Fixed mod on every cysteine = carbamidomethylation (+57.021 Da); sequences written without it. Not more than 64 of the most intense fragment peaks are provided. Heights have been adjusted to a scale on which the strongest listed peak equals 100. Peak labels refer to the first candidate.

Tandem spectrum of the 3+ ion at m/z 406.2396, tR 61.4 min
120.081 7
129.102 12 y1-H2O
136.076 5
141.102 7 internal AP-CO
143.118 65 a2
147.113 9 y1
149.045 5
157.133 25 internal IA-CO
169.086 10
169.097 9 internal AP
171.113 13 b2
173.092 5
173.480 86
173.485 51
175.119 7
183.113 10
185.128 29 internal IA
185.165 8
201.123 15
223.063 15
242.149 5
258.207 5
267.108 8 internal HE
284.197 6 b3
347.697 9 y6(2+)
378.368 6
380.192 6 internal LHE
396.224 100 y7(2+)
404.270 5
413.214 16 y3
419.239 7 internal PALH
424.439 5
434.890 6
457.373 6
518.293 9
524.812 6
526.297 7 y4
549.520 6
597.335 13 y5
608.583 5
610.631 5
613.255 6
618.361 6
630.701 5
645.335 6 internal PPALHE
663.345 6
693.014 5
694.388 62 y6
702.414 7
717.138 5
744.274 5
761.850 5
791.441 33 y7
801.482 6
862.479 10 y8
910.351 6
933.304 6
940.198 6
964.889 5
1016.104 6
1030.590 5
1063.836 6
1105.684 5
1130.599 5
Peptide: GIIAAPPALHEK 99%
Monoisotopic mass: 1215.6976 Da
Error: -0.5 ppm
Explained intensity: 53%
From protein: 3'(2'),5'-bisphosphate nucleotidase (CHLRE_01g030250v5, A8HQG9)
Location: 324-335
Protein's organism: Chlamydomonas reinhardtii
Observed mass: 1215.697 Da
Residues the ladder does not order: G1-I2, H10-E11

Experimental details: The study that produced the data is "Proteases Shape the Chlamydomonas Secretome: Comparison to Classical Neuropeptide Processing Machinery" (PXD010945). Sample source (organism): Chlamydomonas reinhardtii. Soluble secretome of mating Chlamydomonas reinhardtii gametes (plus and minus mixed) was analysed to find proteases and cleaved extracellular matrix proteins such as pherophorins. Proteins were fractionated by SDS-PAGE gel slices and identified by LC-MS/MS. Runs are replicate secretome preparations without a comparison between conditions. Proteins were digested with trypsin. Mass spectrometer Orbitrap Fusion, fragmentation HCD.